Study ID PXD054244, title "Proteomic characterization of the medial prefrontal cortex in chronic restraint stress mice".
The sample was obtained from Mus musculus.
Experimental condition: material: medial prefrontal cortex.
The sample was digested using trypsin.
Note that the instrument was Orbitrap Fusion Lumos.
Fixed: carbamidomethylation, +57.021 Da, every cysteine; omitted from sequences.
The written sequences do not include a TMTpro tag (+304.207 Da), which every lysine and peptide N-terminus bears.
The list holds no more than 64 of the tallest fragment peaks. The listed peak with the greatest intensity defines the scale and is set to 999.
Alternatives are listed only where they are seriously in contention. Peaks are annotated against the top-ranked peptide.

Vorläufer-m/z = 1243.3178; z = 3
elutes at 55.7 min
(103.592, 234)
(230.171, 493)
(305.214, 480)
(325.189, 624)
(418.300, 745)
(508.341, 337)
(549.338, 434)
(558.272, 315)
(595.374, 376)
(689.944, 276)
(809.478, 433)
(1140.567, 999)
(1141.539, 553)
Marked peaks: 1140.567 b8, 418.300 b1, 325.189 int(PLN), 305.214 whole tag, 549.338 b2, 809.478 y5, 595.374 y3, 508.341 y2
Assignment: LMSSNSTDLPLNIECFMNDKDVSGK (90%)
Modifications: only the fixed ones | Precursor error: +6.1 ppm | Intensity explained: 70% | Bond coverage: 6 of 24 | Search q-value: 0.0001 | Order not shown by the fragments: S3-D8, L9-K20, D21-V22, G24-K25